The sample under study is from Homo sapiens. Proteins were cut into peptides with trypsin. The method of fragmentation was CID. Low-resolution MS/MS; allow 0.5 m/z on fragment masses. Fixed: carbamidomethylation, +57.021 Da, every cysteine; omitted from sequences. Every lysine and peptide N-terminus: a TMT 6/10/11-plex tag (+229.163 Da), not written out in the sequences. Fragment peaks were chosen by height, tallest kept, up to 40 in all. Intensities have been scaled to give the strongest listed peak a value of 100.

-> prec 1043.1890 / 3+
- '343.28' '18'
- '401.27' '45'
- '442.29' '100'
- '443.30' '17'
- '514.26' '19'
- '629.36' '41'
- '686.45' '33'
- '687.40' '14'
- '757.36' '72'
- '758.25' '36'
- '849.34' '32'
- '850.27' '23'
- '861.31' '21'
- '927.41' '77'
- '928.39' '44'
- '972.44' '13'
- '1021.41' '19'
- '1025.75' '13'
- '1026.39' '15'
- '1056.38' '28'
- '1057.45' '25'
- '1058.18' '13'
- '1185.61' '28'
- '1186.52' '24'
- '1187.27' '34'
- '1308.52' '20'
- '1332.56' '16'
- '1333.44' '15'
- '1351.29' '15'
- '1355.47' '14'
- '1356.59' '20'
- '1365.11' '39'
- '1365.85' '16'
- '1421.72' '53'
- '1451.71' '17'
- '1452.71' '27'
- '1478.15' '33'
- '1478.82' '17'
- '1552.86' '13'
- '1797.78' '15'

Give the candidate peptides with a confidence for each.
{"IVPFYNGGNCVTDEFEEGIQDIILR": 0.99}

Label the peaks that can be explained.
{"b1": 343.28, "y3": 401.27, "b2": 442.29, "b2 iso1": 443.30, "y4": 514.26, "y5": 629.36, "b4": 686.45, "b4 iso1": 687.40, "y6": 757.36, "y6 iso1": 758.25, "b5": 849.34, "y8": 927.41, "y8 iso1": 928.39, "b15++": 972.44, "y17++": 1026.39, "y9": 1056.38, "y10": 1185.61, "y10 iso1": 1186.52, "y11": 1332.56, "y11 iso1": 1333.44}

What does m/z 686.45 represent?
The ion observed at m/z 686.45 is b4. It represents the first 4 residues (IVPF), charge 1+.

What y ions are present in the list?
y3, y4, y5, y6, y8, y9, y10, y11 and y17.

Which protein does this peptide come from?
BAG family molecular chaperone regulator 5 (BAG5, Q9UL15), residues 109 to 133.

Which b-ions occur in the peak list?
b1, b2, b4, b5 and b15.